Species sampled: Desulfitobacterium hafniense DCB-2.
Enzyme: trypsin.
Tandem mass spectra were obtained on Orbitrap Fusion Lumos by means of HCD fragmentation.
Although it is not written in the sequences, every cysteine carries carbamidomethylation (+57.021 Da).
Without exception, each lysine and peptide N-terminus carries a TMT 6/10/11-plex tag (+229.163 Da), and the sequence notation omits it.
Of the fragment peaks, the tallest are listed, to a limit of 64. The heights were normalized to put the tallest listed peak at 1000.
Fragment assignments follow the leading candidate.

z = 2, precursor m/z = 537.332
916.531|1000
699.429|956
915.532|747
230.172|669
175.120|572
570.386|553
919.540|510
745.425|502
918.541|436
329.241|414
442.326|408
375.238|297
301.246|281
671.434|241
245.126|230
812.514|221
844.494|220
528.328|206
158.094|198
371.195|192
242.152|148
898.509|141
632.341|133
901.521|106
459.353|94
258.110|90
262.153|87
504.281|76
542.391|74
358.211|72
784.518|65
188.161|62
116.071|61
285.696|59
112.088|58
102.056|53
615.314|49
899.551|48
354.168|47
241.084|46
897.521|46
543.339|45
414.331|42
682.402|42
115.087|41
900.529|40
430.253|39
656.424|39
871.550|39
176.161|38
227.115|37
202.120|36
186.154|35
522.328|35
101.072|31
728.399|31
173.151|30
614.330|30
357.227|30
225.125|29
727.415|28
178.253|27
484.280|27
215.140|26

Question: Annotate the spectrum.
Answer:
m/z 101.072: Q immonium
m/z 102.056: E immonium
m/z 112.088: R-NH3 immonium
m/z 158.094: y1-NH3
m/z 175.120: y1
m/z 230.172: intact tag
m/z 242.152: int. LQ
m/z 245.126: y2-NH3
m/z 258.110: int. QE
m/z 262.153: y2
m/z 301.246: a1
m/z 329.241: b1
m/z 357.227: y3-H2O
m/z 358.211: y3-NH3
m/z 371.195: int. LQE
m/z 375.238: y3
m/z 414.331: a2
m/z 442.326: b2
m/z 484.280: int. LQEL
m/z 504.281: y4
m/z 528.328: precursor-H2O²⁺
m/z 542.391: a3
m/z 570.386: b3
m/z 614.330: y5-H2O
m/z 615.314: y5-NH3
m/z 632.341: y5
m/z 671.434: a4
m/z 682.402: b4-NH3
m/z 699.429: b4
m/z 727.415: y6-H2O
m/z 728.399: y6-NH3
m/z 745.425: y6
m/z 784.518: a5
m/z 812.514: b5
m/z 871.550: a6
m/z 899.551: b6

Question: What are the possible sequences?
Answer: VLQELSR
Chance of being right: 0.99
Other contenders: none